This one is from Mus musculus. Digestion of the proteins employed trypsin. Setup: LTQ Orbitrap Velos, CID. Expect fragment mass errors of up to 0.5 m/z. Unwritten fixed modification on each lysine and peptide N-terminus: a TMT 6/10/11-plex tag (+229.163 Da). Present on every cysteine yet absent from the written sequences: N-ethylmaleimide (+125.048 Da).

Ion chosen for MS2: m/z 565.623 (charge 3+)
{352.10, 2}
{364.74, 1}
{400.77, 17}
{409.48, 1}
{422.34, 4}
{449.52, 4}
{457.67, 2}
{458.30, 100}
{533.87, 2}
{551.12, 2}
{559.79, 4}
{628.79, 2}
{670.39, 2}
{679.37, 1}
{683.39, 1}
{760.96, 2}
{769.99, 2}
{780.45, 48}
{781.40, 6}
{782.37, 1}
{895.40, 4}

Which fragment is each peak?
780.45 [y6]; 895.40 [y7 +D]; 400.77 [b5^2+]; 458.30 [b6^2+ +D]; 760.96 [b11^2+]; 422.34 [y3-NH3]; 559.79 [precursor-H2O^3+]; 781.40 [y6 isotope]

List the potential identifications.
RQNGDDPLMTYR - near certain, 99%